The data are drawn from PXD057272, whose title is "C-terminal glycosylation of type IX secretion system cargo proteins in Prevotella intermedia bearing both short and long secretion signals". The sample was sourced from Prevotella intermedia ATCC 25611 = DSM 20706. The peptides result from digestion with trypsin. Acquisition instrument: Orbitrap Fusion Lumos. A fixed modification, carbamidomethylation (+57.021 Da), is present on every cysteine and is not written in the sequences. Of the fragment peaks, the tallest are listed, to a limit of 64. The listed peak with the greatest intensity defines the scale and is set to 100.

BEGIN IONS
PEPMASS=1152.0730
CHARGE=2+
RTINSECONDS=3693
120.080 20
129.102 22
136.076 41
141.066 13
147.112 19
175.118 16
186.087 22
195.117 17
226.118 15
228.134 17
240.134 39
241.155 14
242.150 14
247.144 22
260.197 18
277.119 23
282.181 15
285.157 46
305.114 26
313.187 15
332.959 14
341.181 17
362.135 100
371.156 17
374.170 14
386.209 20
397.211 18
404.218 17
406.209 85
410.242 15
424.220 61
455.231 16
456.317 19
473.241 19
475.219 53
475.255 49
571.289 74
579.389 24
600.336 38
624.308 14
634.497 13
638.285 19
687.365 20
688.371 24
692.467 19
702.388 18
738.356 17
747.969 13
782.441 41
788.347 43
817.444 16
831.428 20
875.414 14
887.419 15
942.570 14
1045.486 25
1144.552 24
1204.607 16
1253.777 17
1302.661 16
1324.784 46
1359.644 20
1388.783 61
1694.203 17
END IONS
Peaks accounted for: y1 = 147.11, y3 = 397.21, y6 = 788.35, y7 = 887.42, y9 = 1045.49, y10 = 1144.55, y12 = 1359.64, b2 = 141.07, b3 = 240.13, b4 = 341.18, b7 = 702.39, b8 = 831.43, y1-H2O = 129.10, b5-H2O = 424.22, b6-H2O = 571.29, a4 = 313.19, immonium F = 120.08, immonium Y = 136.08
Candidate: [+26.0157]-GGVTTFLEINTVSAVFEDSYK
Estimated probability: 90%
Theoretical neutral mass: 2302.1369 Da
Mass error: -2.4 ppm
Intensity explained: 30%
Bond coverage: 12 of 20
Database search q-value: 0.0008
Neutral mass: 2302.131 Da